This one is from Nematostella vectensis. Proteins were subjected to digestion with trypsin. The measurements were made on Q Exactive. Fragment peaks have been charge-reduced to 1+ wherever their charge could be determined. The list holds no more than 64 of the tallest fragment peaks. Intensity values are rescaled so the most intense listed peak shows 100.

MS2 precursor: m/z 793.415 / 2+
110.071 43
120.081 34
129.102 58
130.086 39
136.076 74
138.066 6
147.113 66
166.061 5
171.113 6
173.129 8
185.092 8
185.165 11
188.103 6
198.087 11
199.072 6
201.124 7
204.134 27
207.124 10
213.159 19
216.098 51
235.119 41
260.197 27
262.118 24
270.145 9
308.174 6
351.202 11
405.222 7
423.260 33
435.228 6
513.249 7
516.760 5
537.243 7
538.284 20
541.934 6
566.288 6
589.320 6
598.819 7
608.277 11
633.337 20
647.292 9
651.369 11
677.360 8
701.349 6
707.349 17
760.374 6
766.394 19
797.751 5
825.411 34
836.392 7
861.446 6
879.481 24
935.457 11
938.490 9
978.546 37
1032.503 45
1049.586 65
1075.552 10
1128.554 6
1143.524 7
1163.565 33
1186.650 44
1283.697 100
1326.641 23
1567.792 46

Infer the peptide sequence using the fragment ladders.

The precursor ion (m/z 793.415, charge 2+) has a neutral mass of 1584.815 Da.

From the C-terminus, the y series, with water plus one proton (19.018) as its origin:
y1 147.113: +128.095 = K
y2 260.197: +113.084 = L/I
y3 423.260: +163.063 = Y
y4 538.284: +115.024 = D
y5 651.369: +113.085 = L/I
y6 766.394: +115.025 = D
y7 879.481: +113.087 = L/I
y8 978.546: +99.065 = V
y9 1049.586: +71.040 = A
y10 1186.650: +137.064 = H
y11 1283.697: +97.047 = P
End of the y ladder to MH+: 302.13 = an unread stretch

b-ion ladder, read starting at the N-terminus, from a single proton (1.007):
b2 216.098: +215.091 = a gap that may be N + T, or Q + S (this step gives no order)
b 537.243: +321.145 = an unread stretch
b 608.277: +71.034 = A
b 707.349: +99.072 = V
b 935.457: +228.108 = a gap that may be D + L/I, or E + V, or M + P (this step gives no order)
b 1163.565: +228.108 = a gap that may be D + L/I, or E + V, or M + P (this step gives no order)
b 1326.641: +163.076 = Y
Gap between the last b ion and the whole peptide (MH+, less water): 241.17 = a gap that may be K + L/I (this step gives no order)

Given the precursor mass, the b ion at 216.098 and the y ion at 1283.697 break bonds that are 87.04 apart: S

That gives [215.091 Da]SPHAVLDLDYLK; these steps do not settle the rest. I and L are not distinguished.

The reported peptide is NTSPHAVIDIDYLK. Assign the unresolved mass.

215.091 Da is NT, whose residues add up to 215.091.
Its calculated mass is 1584.815 Da, and the precursor gives 1584.815.

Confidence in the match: 0.99
Identified fragments: {"immonium H": 110.071, "y1-18": 129.102, "y1-17": 130.086, "immonium Y": 136.076, "y1": 147.113, "int(AV)": 171.113, "int(SP)": 185.092, "int(VI-28)": 185.165, "a2": 188.103, "b2-18": 198.087, "b2-17": 199.072, "int(PH-28)": 207.124, "int(VI)": 213.159, "b2": 216.098, "int(PH)": 235.119, "y2": 260.197, "int(HAV)": 308.174, "int(PHAV)": 405.222, "y3": 423.260, "b5": 537.243, "y4": 538.284, "b6": 608.277, "int(PHAVID)": 633.337, "y5": 651.369, "y12-17^2+": 677.360, "b7": 707.349, "y6": 766.394, "y7": 879.481, "b9": 935.457, "y8": 978.546, "y9": 1049.586, "b11": 1163.565, "y10": 1186.650, "y11": 1283.697, "b12": 1326.641}